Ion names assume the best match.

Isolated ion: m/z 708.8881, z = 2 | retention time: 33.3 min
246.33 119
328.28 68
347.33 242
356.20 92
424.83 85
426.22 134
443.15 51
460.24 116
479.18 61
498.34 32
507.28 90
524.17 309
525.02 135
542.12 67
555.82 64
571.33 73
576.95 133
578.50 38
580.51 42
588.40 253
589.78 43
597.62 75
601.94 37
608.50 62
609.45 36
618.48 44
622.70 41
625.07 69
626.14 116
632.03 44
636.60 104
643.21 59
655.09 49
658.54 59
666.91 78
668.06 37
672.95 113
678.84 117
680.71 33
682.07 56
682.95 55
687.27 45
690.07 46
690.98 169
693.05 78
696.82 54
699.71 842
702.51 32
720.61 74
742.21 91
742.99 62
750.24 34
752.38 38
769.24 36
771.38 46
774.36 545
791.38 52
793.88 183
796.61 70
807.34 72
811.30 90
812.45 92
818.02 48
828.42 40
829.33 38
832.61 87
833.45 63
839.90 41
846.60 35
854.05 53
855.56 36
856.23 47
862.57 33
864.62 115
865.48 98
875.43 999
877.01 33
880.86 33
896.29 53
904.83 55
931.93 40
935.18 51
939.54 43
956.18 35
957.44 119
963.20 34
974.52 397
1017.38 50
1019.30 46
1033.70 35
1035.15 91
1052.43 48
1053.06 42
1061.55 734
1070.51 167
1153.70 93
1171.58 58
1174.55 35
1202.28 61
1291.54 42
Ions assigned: 347.33 y3 +TAR; 460.24 y4 +L; 588.40 y5 +Q; 774.36 y6 +W; 875.43 y7 +T; 974.52 y8 +V; 1061.55 y9 +S; 1174.55 y10 +L; 356.20 b4; 443.15 b5 +S; 957.44 b9; 1070.51 b10 +L; 1171.58 b11 +T; 571.33 y5-NH3; 426.22 b5-NH3; 524.17 b6-H2O; 811.30 b8-H2O; 812.45 b8-NH3; 939.54 b9-H2O; 1052.43 b10-H2O; 699.71 parent-H2O++; 525.02 b6-H2O isotope
Plausible peptides:
- AGNLSVTWQLTAR, 99%
PTMs: none | Theoretical neutral mass: 1415.7521 Da | Intensity explained: 54% | Bond coverage: 9 of 12 | Protein: Adherence protein, chitin-binding domain (lp_1697, F9UP60) | Protein positions: 108-120 | Organism: Lactiplantibacillus plantarum | Order not fixed by the main ion series: A1-N3, A12-R13

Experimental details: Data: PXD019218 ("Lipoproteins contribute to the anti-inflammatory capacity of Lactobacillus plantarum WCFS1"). This one is from Lactiplantibacillus plantarum WCFS1. Sample details: strain: WCFS1; material: culture supernatant proteins; medium: chemically defined medium; extract: TCA precipitation, SDS-PAGE gel slices; genotype: lgt deletion mutant; fraction: gel slice 5. The proteins underwent trypsin digestion. Acquired on LTQ Orbitrap with CID. Low-resolution MS/MS; allow 0.5 m/z on fragment masses.